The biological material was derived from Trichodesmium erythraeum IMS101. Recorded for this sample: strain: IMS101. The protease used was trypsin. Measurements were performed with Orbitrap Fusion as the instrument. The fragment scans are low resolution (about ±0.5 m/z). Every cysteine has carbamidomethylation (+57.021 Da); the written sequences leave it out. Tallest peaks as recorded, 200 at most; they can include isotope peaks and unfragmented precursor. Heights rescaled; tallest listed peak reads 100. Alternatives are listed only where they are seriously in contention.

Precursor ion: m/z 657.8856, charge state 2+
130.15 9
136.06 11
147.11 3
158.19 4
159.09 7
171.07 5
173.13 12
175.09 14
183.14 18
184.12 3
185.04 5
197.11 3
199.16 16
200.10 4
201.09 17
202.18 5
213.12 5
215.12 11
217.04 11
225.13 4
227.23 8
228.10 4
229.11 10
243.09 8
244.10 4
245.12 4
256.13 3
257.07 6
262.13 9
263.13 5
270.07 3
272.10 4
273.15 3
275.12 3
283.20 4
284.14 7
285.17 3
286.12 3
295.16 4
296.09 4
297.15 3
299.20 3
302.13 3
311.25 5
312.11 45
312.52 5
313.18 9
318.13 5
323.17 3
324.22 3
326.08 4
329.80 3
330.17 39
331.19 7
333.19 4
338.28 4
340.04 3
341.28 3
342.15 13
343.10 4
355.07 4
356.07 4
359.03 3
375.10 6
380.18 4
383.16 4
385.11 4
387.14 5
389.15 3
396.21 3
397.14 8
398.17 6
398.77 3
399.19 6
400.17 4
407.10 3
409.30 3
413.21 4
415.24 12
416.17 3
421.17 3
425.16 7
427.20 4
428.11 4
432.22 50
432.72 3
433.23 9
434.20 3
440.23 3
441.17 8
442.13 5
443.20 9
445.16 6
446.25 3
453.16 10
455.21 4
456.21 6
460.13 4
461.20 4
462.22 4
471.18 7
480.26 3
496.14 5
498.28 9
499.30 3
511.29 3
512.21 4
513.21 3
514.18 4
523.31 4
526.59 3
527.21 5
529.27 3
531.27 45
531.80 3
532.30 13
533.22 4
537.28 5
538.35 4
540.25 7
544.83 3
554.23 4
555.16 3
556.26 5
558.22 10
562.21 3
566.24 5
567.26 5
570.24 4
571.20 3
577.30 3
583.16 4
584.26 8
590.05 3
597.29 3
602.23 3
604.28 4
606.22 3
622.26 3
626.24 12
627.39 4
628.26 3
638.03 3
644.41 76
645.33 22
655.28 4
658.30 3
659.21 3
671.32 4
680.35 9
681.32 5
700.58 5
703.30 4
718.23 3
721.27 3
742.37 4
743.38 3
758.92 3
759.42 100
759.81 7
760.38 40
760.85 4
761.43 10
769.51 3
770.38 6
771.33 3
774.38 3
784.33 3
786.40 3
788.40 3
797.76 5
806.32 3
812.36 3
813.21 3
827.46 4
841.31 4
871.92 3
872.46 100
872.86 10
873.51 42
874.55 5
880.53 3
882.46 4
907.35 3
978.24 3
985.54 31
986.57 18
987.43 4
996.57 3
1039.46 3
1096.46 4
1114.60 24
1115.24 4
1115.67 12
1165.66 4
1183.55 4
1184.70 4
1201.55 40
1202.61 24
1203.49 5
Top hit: ISELLDLVGLSR
Estimated probability: 0.99
PTMs: none
Molecular formula: C58H103N15O19
Mass error: +0.9 ppm
Share of listed intensity explained: 45%
Cleavages seen: 11 of 11
Taxon: Trichodesmium erythraeum
Observed mass: 1313.757 Da
Stretches of unproven order: none
Ions assigned:
mz,ion
173.13,a2+
175.09,y1+
183.14,b2-H2O+
201.09,b2+
262.13,y2+
302.13,a3+
312.11,b3-H2O+
330.17,b3+
375.10,y3+
415.24,a4+ or y4-NH3+
425.16,b4-H2O+
432.22,y4+
443.20,b4+
531.27,y5+
556.26,b5+
644.41,y6+
645.33,y6+ isotope
671.32,b6+
759.42,y7+
784.33,b7+
872.46,y8+
985.54,y9+
986.57,y9+ isotope
1114.60,y10+
1201.55,y11+
1202.61,y11+ isotope